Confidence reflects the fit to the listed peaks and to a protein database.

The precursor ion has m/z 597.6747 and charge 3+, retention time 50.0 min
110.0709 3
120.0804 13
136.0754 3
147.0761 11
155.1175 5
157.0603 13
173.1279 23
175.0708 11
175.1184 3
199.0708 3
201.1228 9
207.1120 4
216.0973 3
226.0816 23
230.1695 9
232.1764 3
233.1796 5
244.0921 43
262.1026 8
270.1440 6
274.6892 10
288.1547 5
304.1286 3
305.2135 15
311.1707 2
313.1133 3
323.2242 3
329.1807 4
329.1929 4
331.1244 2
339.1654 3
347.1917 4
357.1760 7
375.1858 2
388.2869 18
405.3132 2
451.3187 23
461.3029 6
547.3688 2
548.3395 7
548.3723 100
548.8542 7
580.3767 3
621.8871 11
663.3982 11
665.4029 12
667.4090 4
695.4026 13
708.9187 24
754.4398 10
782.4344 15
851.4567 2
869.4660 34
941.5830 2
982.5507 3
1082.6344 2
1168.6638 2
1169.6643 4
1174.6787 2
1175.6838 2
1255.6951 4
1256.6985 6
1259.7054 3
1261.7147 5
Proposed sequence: SSSISSFK[TMTpro]DPK[TMTpro]
How sure: 0.99
Modifications: a TMTpro tag on K8 and a TMTpro tag on K11 | Precursor error: -2.7 ppm | Bonds covered: 8 of 10 | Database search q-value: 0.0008 | Organism: Homo sapiens | Order not fixed by the main ion series: F7-K8
Identified fragments: [(120.0804, "immonium F"), (147.0761, "a2"), (157.0603, "b2-H2O"), (173.1279, "internal SI-CO"), (175.0708, "b2"), (201.1228, "internal SI"), (244.0921, "b3-H2O"), (262.1026, "b3"), (270.1440, "internal SSI-H2O"), (274.6892, "y2++"), (288.1547, "internal SSI"), (305.2135, "tag ion"), (347.1917, "a4"), (357.1760, "b4-H2O"), (375.1858, "b4"), (451.3187, "y1"), (548.3723, "y2"), (580.3767, "internal FK[TMTpro]"), (621.8871, "y5++"), (663.3982, "y3"), (665.4029, "y6++"), (667.4090, "internal SFK[TMTpro]"), (695.4026, "internal FK[TMTpro]D"), (708.9187, "y7++"), (754.4398, "internal SSFK[TMTpro]"), (782.4344, "internal SFK[TMTpro]D")]

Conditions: organism=Homo sapiens. Protein digestion was performed with trypsin. Measured on Orbitrap Exploris 480 (HCD).